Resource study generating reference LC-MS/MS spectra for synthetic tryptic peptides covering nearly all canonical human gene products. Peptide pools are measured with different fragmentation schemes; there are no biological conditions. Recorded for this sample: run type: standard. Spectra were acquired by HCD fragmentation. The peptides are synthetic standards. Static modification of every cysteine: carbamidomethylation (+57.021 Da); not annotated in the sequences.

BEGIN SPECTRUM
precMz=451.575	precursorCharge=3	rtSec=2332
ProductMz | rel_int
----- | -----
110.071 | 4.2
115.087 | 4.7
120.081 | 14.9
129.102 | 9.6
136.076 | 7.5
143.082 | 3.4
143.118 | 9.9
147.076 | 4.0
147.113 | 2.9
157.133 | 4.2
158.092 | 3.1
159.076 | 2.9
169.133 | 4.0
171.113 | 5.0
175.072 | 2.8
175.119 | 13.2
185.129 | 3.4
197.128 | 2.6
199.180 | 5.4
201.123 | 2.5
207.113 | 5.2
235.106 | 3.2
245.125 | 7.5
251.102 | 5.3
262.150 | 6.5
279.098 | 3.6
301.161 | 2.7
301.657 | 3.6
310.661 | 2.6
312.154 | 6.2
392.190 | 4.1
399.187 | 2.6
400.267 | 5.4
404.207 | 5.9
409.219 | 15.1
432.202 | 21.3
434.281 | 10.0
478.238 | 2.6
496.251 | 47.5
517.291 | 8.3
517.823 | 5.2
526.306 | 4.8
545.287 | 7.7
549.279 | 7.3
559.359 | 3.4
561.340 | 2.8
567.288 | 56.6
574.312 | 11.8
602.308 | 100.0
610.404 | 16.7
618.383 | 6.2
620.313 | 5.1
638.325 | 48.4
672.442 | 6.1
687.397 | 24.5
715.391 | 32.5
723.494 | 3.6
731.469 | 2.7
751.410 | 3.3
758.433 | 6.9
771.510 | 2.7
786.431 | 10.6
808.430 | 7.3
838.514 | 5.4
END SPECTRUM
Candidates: {"RGSMLGLAASFSR": "99%"}
Modified residues: none | Chemical formula: C57H97N19O17S | Intensity explained: 79% | Observed mass: 1351.703 Da | Order not shown by the fragments: R1-S3
Assignments: int(AA-28) at 115.087, Imm-F at 120.081, int(AA) at 143.082, int(LG-28) at 143.118, int(LA-28) at 157.133, y1-17 at 158.092, int(AS) at 159.076, int(LG) at 171.113, y1 at 175.119, int(LA) at 185.129, int(SF-28) at 207.113, int(SF) at 235.106, y2-17 at 245.125, y2 at 262.150, b3 at 301.161, b6^2 at 301.657, y6-18^2 at 310.661, y3-17 at 392.190, a4 at 404.207, y3 at 409.219, b4 at 432.202, y4-18 at 478.238, y4 at 496.251, a5 at 517.291, b5 at 545.287, y5-18 at 549.279, y5 at 567.288, a6 at 574.312, b6 at 602.308, y6-18 at 620.313, y6 at 638.325, a7 at 687.397, b7 at 715.391, y7 at 751.410, a8 at 758.433, b8 at 786.431, y8 at 808.430